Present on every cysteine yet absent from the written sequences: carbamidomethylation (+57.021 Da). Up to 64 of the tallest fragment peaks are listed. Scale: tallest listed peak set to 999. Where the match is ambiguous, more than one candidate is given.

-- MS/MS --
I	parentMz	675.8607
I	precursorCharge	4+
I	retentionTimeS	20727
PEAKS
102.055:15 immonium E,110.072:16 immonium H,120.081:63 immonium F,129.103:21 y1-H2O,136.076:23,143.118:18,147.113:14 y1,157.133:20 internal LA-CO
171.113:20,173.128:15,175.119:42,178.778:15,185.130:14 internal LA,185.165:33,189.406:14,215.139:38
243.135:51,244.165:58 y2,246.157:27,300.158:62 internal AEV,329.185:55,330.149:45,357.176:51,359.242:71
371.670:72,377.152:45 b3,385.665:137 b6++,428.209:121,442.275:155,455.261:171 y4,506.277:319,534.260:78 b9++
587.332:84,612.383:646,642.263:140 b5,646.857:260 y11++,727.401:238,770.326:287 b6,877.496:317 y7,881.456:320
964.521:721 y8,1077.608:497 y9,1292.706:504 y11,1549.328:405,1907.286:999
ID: TM[Oxidation]QHQQLLAEVLSQLSFFKPNPK
ID confidence: very strong
Other contenders: none in contention
PTMs: oxidation on M2 | Formula: C122H194N32O35S | Precursor mass error: +1.2 ppm | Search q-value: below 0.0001 | Protein: Cullin family protein (BN1205_083170, B9QE00) | Protein positions: 865-887 | Species: Toxoplasma gondii | Neutral mass: 2699.414 Da | Order not shown by the fragments: T1-Q3, H4-Q5, L7-A9, E10-L12, S13-Q14, F17-K19, P20-N21

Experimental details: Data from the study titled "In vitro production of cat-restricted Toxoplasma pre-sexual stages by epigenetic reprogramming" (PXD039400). The study's record names Homo sapiens and Toxoplasma gondii RH. Conditions of this sample: strain: RH AP2XII-1 mAID / AP2XI-2 mAID; material: infected human foreskin fibroblast cells; genotype: AP2XII-1 and AP2XI-2 conditional double knockdown (auxin-inducible degron); treatment: indole-3-acetic acid (AP2 depletion); time: 48 h; medium: DMEM with 10% fetal bovine serum. Peptides were generated by digestion with trypsin. The mass spectrometer used for acquisition was Q Exactive HF.